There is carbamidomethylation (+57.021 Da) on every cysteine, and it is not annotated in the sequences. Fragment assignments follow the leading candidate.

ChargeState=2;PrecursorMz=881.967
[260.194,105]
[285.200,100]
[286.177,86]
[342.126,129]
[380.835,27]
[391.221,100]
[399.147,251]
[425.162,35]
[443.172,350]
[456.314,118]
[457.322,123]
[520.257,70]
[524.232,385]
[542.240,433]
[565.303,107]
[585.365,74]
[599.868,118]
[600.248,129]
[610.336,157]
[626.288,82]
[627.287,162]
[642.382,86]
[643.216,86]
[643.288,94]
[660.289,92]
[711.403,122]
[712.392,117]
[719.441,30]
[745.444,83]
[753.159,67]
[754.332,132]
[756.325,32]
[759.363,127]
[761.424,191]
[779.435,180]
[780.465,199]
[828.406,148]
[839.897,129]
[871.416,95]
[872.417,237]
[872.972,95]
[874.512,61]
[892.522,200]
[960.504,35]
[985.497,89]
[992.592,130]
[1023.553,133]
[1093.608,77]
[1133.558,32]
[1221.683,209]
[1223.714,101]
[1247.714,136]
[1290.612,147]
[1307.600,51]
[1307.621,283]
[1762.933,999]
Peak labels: y2 +IK = 260.194 | y4 +PV = 456.314 | y5 +E = 585.365 | y6 +G = 642.382 | y7 +H = 779.435 | y8 +I = 892.522 | y11 +TEV = 1221.683 | y13++ +TV = 711.403 | b3 +[Delta:H(2)C(2)]-EGE = 342.126 | b4 +T = 443.172 | b5 +V = 542.240 | b6 +T = 643.288 | b8 +EV = 871.416 | b12 = 1307.621 | y7-H2O = 761.424 | y8-H2O = 874.512 | b4-H2O = 425.162 | b5-H2O = 524.232 | b7-H2O = 754.332 | precursor-H2O++ = 872.972
What it could be: {"[Delta:H(2)C(2)]-EGETVTEVIHGEPVIK": 0.90}
Backbone bonds with an ion: 10 of 15 | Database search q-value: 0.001 | From protein: Periostin (Postn, Q62009) | Location: 718-733 | Taxon: Mus musculus | Residues the ladder does not order: E1-E3, E7-V8, P13-V14, I15-K16

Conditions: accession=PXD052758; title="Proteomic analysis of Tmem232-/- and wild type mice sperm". The biological material was derived from Mus musculus. The sample: material: sperm from caudal epididymis; time: 8 weeks old; multiplexed genotypes: Tmem232 knockout and wild type. Protease for the digest: trypsin. MS/MS acquired on timsTOF Pro. The peak lists were processed by MaxQuant, which moves fragments of known charge to their 1+ m/z.